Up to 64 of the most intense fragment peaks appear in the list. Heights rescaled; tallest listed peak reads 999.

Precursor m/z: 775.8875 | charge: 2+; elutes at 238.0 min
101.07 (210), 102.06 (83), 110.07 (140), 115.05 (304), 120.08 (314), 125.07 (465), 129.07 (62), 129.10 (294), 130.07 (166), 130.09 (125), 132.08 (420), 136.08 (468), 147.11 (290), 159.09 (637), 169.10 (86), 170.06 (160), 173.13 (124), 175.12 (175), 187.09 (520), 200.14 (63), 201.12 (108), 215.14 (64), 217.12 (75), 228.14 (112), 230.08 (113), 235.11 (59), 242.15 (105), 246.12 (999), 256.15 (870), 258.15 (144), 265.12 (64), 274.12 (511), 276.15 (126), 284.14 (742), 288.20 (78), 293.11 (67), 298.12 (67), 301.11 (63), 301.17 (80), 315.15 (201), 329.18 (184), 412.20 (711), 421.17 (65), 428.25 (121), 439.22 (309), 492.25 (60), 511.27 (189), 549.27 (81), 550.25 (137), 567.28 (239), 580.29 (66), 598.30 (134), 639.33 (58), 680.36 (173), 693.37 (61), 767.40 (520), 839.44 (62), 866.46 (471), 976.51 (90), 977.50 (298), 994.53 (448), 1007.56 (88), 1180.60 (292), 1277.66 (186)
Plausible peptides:
1) SWPWQVSLQYEK (very strong, 99%)
Molecular formula: C74H103N17O20
Calculated mass: 1549.7565 Da
Error: +2.5 ppm
Backbone bonds with an ion: 10 of 11
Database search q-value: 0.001
Assigned peaks: 101.07: imm Q, 102.06: imm E, 129.10: y1-H2O, 130.09: y1-NH3, 136.08: imm Y, 147.11: y1, 159.09: imm W, 173.13: int SL-CO, 200.14: int QV-CO, 201.12: int SL, 228.14: int QV, 242.15: int LQ, 246.12: a2, 256.15: int WP-CO, 258.15: y2-H2O, 265.12: int YE-CO, 274.12: b2, 276.15: y2, 284.14: int WP, 293.11: int YE, 315.15: int WQ, 329.18: int SLQ, 412.20: int PWQ, 421.17: int QYE, 428.25: int QVSL, 439.22: y3, 492.25: int SLQY, 511.27: int PWQV, 549.27: y4-H2O, 550.25: y4-NH3, 567.28: y4, 598.30: int PWQVS, 639.33: y10²⁺, 680.36: y5, 767.40: y6, 866.46: y7, 976.51: y8-H2O, 977.50: y8-NH3, 994.53: y8, 1180.60: y9, 1277.66: y10

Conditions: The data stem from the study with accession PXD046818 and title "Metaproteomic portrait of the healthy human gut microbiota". Fecal samples from existing datasets; LC-MS/MS data-dependent label-free acquisition on Orbitrap instruments, no subcellular or offline peptide fractionation; preparation per original studies. Experimental condition: organism: human gut metagenome; material: feces; clinical group: healthy. The digestion used trypsin. MS2 spectra: HCD, acquired on orbitrap.